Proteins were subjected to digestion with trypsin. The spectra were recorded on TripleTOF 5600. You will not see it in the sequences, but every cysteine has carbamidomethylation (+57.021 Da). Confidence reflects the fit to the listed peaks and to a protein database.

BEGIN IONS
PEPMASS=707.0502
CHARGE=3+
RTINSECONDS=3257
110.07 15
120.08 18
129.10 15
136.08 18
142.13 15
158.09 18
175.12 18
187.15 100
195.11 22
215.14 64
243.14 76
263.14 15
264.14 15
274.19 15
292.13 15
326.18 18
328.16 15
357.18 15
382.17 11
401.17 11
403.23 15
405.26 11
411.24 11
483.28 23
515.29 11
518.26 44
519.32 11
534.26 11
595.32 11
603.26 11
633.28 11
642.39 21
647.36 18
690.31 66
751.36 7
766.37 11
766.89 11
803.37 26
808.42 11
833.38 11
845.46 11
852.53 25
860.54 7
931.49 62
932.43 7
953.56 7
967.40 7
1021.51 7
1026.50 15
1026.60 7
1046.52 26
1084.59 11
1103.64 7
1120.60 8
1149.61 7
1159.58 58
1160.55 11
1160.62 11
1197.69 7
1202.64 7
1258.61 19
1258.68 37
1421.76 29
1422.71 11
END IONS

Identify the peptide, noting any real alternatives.
TILELQYVLDKLGDDEVR (high)

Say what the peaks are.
[(158.09, "y1-NH3"), (175.12, "y1"), (187.15, "a2"), (215.14, "b2"), (243.14, "internal-LE"), (263.14, "internal-YV"), (274.19, "y2"), (292.13, "internal-QY"), (401.17, "internal-LGDD"), (403.23, "y3"), (518.26, "y4"), (534.26, "internal-ELQY"), (633.28, "y5"), (690.31, "y6"), (766.89, "y13-NH3²⁺"), (803.37, "y7"), (931.49, "y8"), (1046.52, "y9"), (1159.58, "y10"), (1258.68, "y11"), (1421.76, "y12")]